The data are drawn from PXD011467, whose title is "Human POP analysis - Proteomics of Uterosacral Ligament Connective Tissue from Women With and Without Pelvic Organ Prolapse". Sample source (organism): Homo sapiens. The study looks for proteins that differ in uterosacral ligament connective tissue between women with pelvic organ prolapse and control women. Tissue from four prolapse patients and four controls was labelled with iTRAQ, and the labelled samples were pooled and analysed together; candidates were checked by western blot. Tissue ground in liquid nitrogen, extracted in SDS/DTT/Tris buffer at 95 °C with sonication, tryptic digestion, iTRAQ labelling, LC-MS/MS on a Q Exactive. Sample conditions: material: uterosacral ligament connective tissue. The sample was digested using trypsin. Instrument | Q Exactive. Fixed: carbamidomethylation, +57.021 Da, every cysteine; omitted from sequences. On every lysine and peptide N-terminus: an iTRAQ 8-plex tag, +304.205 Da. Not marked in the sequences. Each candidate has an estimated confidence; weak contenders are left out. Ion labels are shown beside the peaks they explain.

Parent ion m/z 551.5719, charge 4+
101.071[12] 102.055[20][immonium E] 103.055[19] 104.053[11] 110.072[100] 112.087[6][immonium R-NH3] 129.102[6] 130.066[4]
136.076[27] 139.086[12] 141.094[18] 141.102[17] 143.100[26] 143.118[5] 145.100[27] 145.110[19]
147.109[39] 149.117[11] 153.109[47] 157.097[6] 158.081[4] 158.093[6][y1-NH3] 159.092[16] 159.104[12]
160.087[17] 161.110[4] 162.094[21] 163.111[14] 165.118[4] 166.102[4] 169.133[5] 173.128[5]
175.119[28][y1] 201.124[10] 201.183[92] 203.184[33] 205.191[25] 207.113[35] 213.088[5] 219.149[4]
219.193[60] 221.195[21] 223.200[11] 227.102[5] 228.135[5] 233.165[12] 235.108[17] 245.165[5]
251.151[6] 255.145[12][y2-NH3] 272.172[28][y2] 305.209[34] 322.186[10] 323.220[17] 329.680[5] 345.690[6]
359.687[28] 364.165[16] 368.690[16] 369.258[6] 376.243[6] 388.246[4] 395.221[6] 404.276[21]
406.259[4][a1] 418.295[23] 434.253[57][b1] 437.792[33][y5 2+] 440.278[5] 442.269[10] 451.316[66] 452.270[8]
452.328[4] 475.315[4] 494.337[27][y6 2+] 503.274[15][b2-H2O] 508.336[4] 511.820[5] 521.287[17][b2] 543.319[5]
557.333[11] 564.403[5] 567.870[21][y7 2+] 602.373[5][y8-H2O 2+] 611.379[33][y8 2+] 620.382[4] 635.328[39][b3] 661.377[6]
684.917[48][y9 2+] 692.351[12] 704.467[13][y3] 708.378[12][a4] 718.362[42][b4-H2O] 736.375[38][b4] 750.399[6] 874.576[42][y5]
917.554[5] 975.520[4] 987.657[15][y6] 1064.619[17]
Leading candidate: ESNTVFSFLGLKPR
Assignment confidence: near certain, 99%
Mods: only the fixed ones | Share of listed intensity explained: 31% | Bond coverage: 12 of 13 | Source protein: SH3 domain-binding glutamic acid-rich-like protein 2 (SH3BGRL2, Q9UJC5) | Protein's organism: Homo sapiens | Neutral mass: 2202.258 Da